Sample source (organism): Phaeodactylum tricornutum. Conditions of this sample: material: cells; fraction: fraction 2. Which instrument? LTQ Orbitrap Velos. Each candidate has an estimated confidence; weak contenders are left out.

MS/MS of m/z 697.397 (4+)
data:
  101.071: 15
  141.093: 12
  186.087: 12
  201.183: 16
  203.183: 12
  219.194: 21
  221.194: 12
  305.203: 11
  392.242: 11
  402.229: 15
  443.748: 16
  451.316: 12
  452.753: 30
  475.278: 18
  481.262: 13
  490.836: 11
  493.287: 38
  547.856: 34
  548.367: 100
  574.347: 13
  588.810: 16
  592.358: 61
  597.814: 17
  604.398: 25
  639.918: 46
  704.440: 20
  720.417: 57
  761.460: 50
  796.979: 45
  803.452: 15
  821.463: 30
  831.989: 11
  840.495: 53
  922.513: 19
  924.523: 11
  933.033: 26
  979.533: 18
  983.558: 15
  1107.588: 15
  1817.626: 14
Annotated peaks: 548.367 = y2, 592.358 = b3, 720.417 = b4, 840.495 = y10++, 761.460 = y8++, 639.918 = y6++, 796.979 = y9++, 493.287 = b2, 547.856 = y4++, 821.463 = b5, 933.033 = y12++, 604.398 = y5++, 704.440 = y7++, 922.513 = b6, 979.533 = b7, 475.278 = b2-H2O, 1107.588 = b8, 983.558 = y13++, 101.071 = imm(Q), 803.452 = b5-H2O, 574.347 = b3-H2O, 186.087 = internal GQ, 451.316 = y1, 924.523 = y12-NH3++, 490.836 = y3++, 831.989 = y10-NH3++, 392.242 = b1
Rank 1: (itraq8)-STVQTTGQSANEAINK(itraq8)PK(itraq8)
P(correct): 99%
PTMs: an iTRAQ 8-plex tag on the N-terminus, an iTRAQ 8-plex tag on K16 and an iTRAQ 8-plex tag on K18
Theoretical neutral mass: 2785.5702 Da
Neutral mass: 2785.559 Da
Order taken from the database: none